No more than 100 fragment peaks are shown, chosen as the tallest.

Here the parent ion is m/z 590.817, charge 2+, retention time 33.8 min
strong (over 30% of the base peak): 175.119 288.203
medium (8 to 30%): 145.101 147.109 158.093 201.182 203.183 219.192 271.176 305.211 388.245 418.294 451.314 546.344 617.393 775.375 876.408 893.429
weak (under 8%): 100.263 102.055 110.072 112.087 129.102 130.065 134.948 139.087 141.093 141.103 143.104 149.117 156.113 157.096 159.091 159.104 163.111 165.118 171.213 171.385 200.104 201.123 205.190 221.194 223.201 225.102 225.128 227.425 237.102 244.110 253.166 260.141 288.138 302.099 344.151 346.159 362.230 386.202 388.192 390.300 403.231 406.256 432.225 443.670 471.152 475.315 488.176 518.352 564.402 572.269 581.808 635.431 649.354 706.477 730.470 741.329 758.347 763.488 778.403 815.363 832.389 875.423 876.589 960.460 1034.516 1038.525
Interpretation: [iTRAQ8plex]-TWGEDLR (good)
Modifications: an iTRAQ 8-plex tag on the N-terminus | Theoretical neutral mass: 1179.6191 Da | Matched intensity: 43% | Bond coverage: 5 of 6 | Precursor neutral mass: 1179.619 Da | Order not fixed by the main ion series: W2-G3
What each peak is:
* 102.055 = immonium E
* 112.087 = immonium R-NH3
* 158.093 = y1-NH3
* 159.091 = immonium W
* 175.119 = y1
* 271.176 = y2-NH3
* 288.203 = y2
* 302.099 = int GED
* 305.211 = tag ion
* 386.202 = y3-NH3
* 388.192 = y6++
* 403.231 = y3
* 406.256 = b1
* 488.176 = int WGED
* 572.269 = y5-NH3
* 581.808 = p-H2O++
* 649.354 = b3
* 758.347 = y6-NH3
* 775.375 = y6
* 778.403 = b4
* 875.423 = b5-H2O
* 893.429 = b5

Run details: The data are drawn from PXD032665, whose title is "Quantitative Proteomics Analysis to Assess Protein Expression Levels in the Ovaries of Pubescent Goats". Sample: Capra hircus. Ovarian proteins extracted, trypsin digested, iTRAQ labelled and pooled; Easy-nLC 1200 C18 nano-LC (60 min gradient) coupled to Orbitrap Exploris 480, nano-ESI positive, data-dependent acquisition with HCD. Recorded for this sample: strain: Anhui white goat; material: ovary; itraq mix: prepubertal and pubertal ovaries. enzyme=trypsin.